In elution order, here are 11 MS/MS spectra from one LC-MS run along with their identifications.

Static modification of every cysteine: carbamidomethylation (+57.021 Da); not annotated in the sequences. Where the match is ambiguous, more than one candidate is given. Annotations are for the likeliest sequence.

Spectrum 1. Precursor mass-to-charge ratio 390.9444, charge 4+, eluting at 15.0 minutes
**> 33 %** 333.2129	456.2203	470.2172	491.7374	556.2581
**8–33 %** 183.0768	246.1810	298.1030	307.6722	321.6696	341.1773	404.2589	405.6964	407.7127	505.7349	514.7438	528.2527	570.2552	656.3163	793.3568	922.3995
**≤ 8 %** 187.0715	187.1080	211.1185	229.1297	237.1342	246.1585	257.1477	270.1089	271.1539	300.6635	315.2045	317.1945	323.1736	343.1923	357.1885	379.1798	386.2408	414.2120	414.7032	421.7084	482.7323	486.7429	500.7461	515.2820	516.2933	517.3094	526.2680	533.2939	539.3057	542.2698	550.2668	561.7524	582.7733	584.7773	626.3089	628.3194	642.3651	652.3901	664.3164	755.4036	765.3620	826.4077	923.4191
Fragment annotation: 183.0768 = b2-H2O, 187.0715 = internal AD, 187.1080 = internal SV, 246.1810 = y2, 298.1030 = b3-H2O, 315.2045 = y3-H2O, 333.2129 = y3, 341.1773 = b6-H2O++, 386.2408 = y4-H2O, 405.6964 = b7-H2O++, 414.2120 = internal ADAR, 414.7032 = b7++, 470.2172 = b8-H2O++, 505.7349 = b9-H2O++, 514.7438 = b9++, 515.2820 = y5-H2O, 533.2939 = y5, 570.2552 = b10-H2O++
ID: EADARREEAEASVK
Estimated probability: 90%

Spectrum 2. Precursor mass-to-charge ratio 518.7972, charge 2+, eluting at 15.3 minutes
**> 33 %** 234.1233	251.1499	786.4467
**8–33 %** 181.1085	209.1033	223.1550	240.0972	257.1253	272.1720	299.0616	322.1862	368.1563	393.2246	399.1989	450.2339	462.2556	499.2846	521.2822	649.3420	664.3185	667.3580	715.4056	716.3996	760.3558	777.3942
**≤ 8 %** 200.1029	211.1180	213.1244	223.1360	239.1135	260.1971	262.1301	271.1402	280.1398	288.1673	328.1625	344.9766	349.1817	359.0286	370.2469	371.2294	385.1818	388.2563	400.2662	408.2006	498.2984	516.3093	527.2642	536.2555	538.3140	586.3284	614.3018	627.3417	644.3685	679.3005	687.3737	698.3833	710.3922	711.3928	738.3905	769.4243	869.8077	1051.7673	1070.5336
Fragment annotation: 181.1085 = internal HA-CO, 200.1029 = internal AQ, 209.1033 = internal HA, 223.1550 = a2, 251.1499 = b2, 257.1253 = internal QQ, 260.1971 = y2, 271.1402 = internal AAQ, 280.1398 = internal HAA, 322.1862 = b3, 328.1625 = internal AQQ, 370.2469 = y3-H2O, 371.2294 = y3-NH3, 385.1818 = internal QQQ, 388.2563 = y3, 393.2246 = b4, 399.1989 = internal AAQQ, 408.2006 = internal HAAQ, 462.2556 = y8++, 499.2846 = y4-NH3, 516.3093 = y4, 521.2822 = b5, 627.3417 = y5-NH3, 644.3685 = y5, 649.3420 = b6, 698.3833 = y6-NH3, 715.4056 = y6, 769.4243 = y7-NH3, 777.3942 = b7, 786.4467 = y7
ID: LHAAQQQLK
Estimated probability: 99%

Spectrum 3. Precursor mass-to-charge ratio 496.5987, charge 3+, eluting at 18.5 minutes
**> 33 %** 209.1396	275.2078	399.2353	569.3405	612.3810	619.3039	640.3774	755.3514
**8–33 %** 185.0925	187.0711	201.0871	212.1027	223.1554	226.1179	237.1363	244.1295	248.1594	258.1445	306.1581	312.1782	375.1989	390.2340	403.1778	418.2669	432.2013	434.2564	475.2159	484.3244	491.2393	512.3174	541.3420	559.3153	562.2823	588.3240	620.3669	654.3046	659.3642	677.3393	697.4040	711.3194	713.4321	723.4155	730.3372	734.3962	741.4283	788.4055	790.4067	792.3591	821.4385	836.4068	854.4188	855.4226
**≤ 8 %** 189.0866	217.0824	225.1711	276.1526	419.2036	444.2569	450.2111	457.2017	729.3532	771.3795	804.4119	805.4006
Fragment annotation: 244.1295 = y4-H2O++, 275.2078 = y2, 312.1782 = b6-NH3++, 390.2340 = y3, 399.2353 = b3, 484.3244 = a4, 512.3174 = b4, 541.3420 = a5, 562.2823 = y5, 569.3405 = b5, 612.3810 = a6, 619.3039 = y6, 640.3774 = b6, 713.4321 = a7, 723.4155 = b7-H2O, 729.3532 = y7-H2O, 730.3372 = y7-NH3, 741.4283 = b7
ID: RIELGATQGGDDKK
Estimated probability: 99%

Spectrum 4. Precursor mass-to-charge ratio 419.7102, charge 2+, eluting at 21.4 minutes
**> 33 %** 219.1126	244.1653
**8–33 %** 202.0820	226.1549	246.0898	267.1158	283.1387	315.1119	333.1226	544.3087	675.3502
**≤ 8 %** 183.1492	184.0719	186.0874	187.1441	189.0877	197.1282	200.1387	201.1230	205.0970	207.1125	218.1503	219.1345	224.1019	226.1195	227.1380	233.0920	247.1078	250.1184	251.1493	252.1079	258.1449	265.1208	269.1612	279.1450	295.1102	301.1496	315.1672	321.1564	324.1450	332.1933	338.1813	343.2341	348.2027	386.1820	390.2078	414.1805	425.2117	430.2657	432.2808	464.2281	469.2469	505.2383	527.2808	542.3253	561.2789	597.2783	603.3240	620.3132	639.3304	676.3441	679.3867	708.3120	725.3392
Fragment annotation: 226.1549 = y2-H2O, 227.1380 = y2-NH3, 244.1653 = y2, 267.1158 = a2, 283.1387 = internal NSV-H2O, 295.1102 = b2, 301.1496 = internal NSV, 315.1119 = internal MNS-H2O, 333.1226 = internal MNS, 338.1813 = y6++, 343.2341 = y3, 430.2657 = y4, 527.2808 = y5-NH3, 544.3087 = y5, 675.3502 = y6
ID: YMNSVPK
Estimated probability: 98%

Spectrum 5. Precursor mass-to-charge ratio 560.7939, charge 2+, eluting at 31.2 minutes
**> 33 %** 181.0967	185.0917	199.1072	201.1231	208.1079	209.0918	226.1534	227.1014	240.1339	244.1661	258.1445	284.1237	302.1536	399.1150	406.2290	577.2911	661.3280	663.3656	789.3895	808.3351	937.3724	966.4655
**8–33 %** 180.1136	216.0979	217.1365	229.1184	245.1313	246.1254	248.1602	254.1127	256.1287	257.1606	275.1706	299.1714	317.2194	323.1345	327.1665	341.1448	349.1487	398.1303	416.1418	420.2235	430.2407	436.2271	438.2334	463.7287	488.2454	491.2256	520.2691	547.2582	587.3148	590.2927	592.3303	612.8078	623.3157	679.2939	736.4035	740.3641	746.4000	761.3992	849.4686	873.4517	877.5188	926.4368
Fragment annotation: 185.0917 = b2, 248.1602 = y2, 254.1127 = b3-H2O, 341.1448 = b4-H2O, 406.2290 = y4, 592.3303 = y6, 663.3656 = y7, 849.4686 = y9
ID: (ac)-AASSVASVSATK
Estimated probability: 90%

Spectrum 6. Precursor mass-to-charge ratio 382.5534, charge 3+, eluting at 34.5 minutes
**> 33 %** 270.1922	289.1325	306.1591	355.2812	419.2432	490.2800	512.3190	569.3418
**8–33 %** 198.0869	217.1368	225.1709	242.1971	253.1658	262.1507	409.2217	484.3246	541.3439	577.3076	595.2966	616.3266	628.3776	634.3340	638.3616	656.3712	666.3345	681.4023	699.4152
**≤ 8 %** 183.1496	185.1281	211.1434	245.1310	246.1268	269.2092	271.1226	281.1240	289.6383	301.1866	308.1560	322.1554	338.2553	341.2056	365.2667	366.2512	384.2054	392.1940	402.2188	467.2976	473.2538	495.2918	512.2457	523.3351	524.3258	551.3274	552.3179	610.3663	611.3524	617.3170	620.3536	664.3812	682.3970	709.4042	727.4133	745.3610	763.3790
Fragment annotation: 185.1281 = internal AI, 217.1368 = internal IM-CO, 242.1971 = a2, 245.1310 = internal IM, 253.1658 = b2-NH3, 270.1922 = b2, 289.1325 = y2-NH3, 306.1591 = y2, 355.2812 = a3, 365.2667 = b3-H2O, 366.2512 = b3-NH3, 402.2188 = y3-NH3, 419.2432 = y3, 473.2538 = y4-NH3, 484.3246 = a4, 490.2800 = y4, 495.2918 = b4-NH3, 512.3190 = b4, 541.3439 = a5, 551.3274 = b5-H2O, 552.3179 = b5-NH3, 569.3418 = b5, 577.3076 = y5, 616.3266 = y6-H2O, 628.3776 = a6, 634.3340 = y6, 638.3616 = b6-H2O, 656.3712 = b6, 699.4152 = a7, 709.4042 = b7-H2O, 727.4133 = b7, 745.3610 = y7-H2O, 763.3790 = y7
ID: RLLEGSAIMR
Estimated probability: 99%

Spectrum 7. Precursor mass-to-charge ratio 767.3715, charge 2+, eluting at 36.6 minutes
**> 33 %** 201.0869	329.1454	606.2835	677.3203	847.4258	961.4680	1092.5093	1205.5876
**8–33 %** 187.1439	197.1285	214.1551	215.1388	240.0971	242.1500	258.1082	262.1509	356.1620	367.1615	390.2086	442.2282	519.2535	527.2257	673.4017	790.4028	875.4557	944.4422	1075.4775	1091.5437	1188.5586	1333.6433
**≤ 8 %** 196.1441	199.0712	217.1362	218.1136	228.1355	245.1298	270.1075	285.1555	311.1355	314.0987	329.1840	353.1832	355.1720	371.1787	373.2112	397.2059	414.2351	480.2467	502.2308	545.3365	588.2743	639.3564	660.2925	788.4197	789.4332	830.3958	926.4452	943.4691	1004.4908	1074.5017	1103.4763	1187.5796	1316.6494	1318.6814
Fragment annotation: 201.0869 = b2, 214.1551 = internal QL-CO, 217.1362 = internal LM-CO, 240.0971 = internal EQ-H2O, 242.1500 = internal QL, 245.1298 = internal LM, 258.1082 = internal EQ, 262.1509 = y2, 285.1555 = internal NGL, 311.1355 = b3-H2O, 329.1454 = b3, 329.1840 = internal GLAS, 390.2086 = y3, 414.2351 = a4, 442.2282 = b4, 502.2308 = internal EQLM, 519.2535 = y4, 588.2743 = y5-H2O, 606.2835 = y5, 660.2925 = y6-NH3, 677.3203 = y6, 790.4028 = y7, 830.3958 = y8-NH3, 847.4258 = y8, 944.4422 = y9-NH3, 961.4680 = y9, 1074.5017 = y10-H2O, 1075.4775 = y10-NH3, 1092.5093 = y10, 1187.5796 = y11-H2O, 1188.5586 = y11-NH3, 1205.5876 = y11, 1333.6433 = y12
ID: AEQLMNGLASEQSR
Estimated probability: 99%
Likely also present: TLINSESDGAATVVR, 2+, precursor 766.90. Ions: 215.1388 = b2, 545.3365 = y5, 673.4017 = y7, 788.4197 = y8, 875.4557 = y9

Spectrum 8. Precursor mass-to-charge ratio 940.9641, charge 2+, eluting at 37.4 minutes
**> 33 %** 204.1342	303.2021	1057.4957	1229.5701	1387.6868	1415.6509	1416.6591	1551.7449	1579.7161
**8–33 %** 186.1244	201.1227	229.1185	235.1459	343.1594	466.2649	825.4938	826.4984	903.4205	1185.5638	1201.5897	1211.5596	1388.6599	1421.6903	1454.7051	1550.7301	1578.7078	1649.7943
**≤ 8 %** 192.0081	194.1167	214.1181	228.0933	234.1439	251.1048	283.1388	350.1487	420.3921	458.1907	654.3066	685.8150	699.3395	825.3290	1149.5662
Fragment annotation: 186.1244 = y2-H2O, 201.1227 = a2, 204.1342 = y2, 214.1181 = internal NV, 229.1185 = b2, 303.2021 = y3, 343.1594 = b3, 350.1487 = internal WY, 466.2649 = y4, 1057.4957 = b9, 1211.5596 = b11-H2O, 1229.5701 = b11, 1415.6509 = b12, 1416.6591 = b12 iso1, 1421.6903 = y12-H2O, 1578.7078 = b13
ID: VENVNTREDATWYVGK
Estimated probability: 90%

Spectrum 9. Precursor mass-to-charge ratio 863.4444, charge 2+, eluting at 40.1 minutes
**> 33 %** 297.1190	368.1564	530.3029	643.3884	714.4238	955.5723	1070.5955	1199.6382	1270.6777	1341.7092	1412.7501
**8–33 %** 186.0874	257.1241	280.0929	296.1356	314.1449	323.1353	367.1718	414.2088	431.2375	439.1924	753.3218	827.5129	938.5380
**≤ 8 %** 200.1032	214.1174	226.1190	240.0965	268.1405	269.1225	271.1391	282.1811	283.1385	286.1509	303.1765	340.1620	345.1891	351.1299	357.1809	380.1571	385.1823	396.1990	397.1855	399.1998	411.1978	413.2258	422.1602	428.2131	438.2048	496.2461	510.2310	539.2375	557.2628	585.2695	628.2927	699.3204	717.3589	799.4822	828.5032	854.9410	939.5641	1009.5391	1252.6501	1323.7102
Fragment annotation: 186.0874 = b2, 200.1032 = internal QA, 214.1174 = internal AAA, 257.1241 = internal QQ, 271.1391 = internal QAA, 286.1509 = a3, 296.1356 = b3-H2O, 297.1190 = b3-NH3, 303.1765 = y2, 314.1449 = b3, 367.1718 = b4-H2O, 368.1564 = b4-NH3, 385.1823 = b4, 413.2258 = y3-H2O, 414.2088 = y3-NH3, 428.2131 = internal DQLA, 431.2375 = y3, 438.2048 = b5-H2O, 439.1924 = b5-NH3, 510.2310 = b6-NH3, 530.3029 = y4, 643.3884 = y5, 714.4238 = y6, 753.3218 = b8-H2O, 827.5129 = y7, 854.9410 = parent-NH3++, 938.5380 = y8-NH3, 955.5723 = y8, 1070.5955 = y9, 1199.6382 = y10, 1252.6501 = y11-H2O, 1270.6777 = y11, 1323.7102 = y12-H2O, 1341.7092 = y12, 1412.7501 = y13
ID: QGQAAAEDQLALVQQR
Estimated probability: 99%

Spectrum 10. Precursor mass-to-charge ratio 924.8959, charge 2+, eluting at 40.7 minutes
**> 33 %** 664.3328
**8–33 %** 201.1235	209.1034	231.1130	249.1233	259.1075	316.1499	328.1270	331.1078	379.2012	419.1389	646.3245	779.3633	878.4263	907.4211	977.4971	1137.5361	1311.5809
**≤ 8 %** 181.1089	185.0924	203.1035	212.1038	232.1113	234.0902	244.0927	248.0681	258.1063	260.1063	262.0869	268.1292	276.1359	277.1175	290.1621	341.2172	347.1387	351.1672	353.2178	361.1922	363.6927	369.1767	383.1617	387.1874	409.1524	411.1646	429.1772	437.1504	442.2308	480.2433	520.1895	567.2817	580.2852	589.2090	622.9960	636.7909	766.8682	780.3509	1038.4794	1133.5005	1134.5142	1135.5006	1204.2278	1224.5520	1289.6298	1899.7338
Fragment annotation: 185.0924 = internal PS, 203.1035 = internal TT, 232.1113 = internal CV-CO, 234.0902 = internal CT-CO, 248.0681 = internal SC, 249.1233 = a2, 259.1075 = b2-H2O, 260.1063 = internal CV, 262.0869 = internal CT, 277.1175 = b2, 347.1387 = internal SCV, 361.1922 = y3-H2O, 379.2012 = y3, 387.1874 = internal PSTT, 409.1524 = a3, 419.1389 = b3-H2O, 437.1504 = b3, 480.2433 = y4, 520.1895 = b4-H2O, 567.2817 = y5, 646.3245 = y6-H2O, 664.3328 = y6, 779.3633 = y7, 878.4263 = y8, 977.4971 = y9, 1137.5361 = y10, 1224.5520 = y11, 1311.5809 = y12
ID: EFCTSSCVVDPSTTMK
Estimated probability: 99%

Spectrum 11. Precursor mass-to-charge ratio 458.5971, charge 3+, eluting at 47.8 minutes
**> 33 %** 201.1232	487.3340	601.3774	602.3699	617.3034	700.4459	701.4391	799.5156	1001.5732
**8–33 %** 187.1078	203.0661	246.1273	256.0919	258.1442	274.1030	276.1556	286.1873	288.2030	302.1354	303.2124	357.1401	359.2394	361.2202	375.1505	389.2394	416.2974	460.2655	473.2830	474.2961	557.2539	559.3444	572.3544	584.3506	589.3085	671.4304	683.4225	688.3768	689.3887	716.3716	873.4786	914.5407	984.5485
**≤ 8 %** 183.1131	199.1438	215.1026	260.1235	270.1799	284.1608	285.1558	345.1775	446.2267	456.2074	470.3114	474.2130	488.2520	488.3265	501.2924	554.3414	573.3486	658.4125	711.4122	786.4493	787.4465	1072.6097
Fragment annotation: 183.1131 = b2-H2O, 187.1078 = internal DV-CO, 199.1438 = internal VV, 201.1232 = b2, 203.0661 = internal SD, 215.1026 = internal DV, 256.0919 = internal ASD-H2O, 260.1235 = internal TAS, 274.1030 = internal ASD, 284.1608 = b3-H2O, 285.1558 = internal VNA, 286.1873 = y2-NH3, 302.1354 = internal SDV, 303.2124 = y2, 375.1505 = internal TASD, 416.2974 = y3, 470.3114 = y4-NH3, 487.3340 = y4, 501.2924 = y9++, 557.2539 = b6-H2O, 584.3506 = y5-NH3, 601.3774 = y5, 683.4225 = y6-NH3, 700.4459 = y6, 799.5156 = y7, 914.5407 = y8, 984.5485 = y9-NH3, 1001.5732 = y9, 1072.6097 = y10
ID: TVTASDVVNALRK
Estimated probability: 99%

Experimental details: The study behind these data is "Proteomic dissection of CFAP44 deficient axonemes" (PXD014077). The sample derives from Leishmania mexicana MHOM/GT/2001/U1103. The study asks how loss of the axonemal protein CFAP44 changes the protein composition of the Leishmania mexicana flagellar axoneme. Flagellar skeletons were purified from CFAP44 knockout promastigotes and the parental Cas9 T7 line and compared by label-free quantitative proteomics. Sample details: strain: MHOM/GT/2001/U1103 Cas9 T7; material: flagellar skeletons (axonemes) of promastigotes; genotype: parental (Cas9 T7); extract: detergent- and salt-insoluble flagellar skeleton fraction. Protease used: trypsin. MS/MS on Q Exactive, fragmentation by HCD.